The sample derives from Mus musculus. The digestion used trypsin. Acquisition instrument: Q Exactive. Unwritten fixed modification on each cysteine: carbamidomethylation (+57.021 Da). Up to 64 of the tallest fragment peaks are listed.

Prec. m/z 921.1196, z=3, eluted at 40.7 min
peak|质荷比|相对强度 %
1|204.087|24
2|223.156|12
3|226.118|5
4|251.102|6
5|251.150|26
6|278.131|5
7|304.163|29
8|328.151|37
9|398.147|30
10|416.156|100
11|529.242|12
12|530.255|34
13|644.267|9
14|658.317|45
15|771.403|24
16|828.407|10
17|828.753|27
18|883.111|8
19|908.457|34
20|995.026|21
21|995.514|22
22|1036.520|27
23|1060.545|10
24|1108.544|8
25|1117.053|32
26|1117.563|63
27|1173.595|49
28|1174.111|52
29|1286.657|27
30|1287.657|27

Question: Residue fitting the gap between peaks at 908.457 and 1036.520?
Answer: The interval measures 128.063 and matches glutamine (Q), residue mass 128.059.

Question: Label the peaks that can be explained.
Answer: {"223.156": "int. HL-CO", "226.118": "int. GAP", "251.102": "a2", "251.150": "int. HL", "304.163": "y2", "398.147": "b3-H2O", "416.156": "b3", "529.242": "b4", "530.255": "y4", "644.267": "b5", "658.317": "y6", "771.403": "y7", "908.457": "y8", "995.026": "y17++", "1036.520": "y9", "1108.544": "y19-NH3++", "1117.053": "y19++", "1117.563": "y19++ M+1", "1173.595": "y10", "1286.657": "y11", "1287.657": "y11 M+1"}

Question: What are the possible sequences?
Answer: DYHLDEFEANKILHQHLGAPEER
Probability: 0.99
Alternative assignments: none

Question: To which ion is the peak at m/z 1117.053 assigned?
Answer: m/z 1117.053 is due to y19++, that is, the last 19 residues (DEFEANKILHQHLGAPEER), charge 2+.